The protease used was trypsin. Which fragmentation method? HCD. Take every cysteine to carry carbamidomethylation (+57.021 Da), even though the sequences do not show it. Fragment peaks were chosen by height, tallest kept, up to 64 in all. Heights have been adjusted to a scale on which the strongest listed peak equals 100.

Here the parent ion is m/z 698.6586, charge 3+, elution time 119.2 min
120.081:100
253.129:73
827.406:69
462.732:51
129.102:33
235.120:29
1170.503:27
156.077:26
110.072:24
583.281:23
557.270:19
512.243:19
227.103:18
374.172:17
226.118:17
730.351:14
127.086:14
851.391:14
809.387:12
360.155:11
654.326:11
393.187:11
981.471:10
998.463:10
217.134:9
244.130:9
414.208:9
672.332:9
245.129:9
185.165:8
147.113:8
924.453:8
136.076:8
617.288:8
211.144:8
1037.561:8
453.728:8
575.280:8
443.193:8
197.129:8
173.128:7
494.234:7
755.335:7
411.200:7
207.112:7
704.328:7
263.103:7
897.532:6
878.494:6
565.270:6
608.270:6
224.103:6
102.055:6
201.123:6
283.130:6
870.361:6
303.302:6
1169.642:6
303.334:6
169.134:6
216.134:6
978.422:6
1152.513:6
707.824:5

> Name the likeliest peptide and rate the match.
DKPEFSFFDGPPFATGTPH 99%

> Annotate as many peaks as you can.
E immonium 102.055, H immonium 110.072, F immonium 120.081, y1 156.077, a2 216.134, internal-PF-CO 217.134, b2-H2O 226.118, b2-NH3 227.103, y2-H2O 235.120, b2 244.130, internal-PF 245.129, y2 253.129, internal-FD 263.103, internal-PEF 374.172, y4-H2O 393.187, y4 411.200, y8++ 414.208, y9-H2O++ 453.728, y9++ 462.732, y5-H2O 494.234, y5 512.243, y6-H2O 565.270, internal-PFATGT 575.280, y6 583.281, internal-PEFSF 608.270, b5 617.288, b6 704.328, y7 730.351, internal-PEFSFF 755.335, y8-H2O 809.387, y8 827.406, b7 851.391, y9 924.453, y10 981.471, b8 998.463, b10-H2O 1152.513, b10 1170.503

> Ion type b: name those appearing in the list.
b2, b5, b6, b7, b8 and b10.

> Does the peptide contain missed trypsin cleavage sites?
None present.

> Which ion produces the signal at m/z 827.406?
The ion y8 accounts for m/z 827.406: the last 8 residues (PFATGTPH), charge 1+.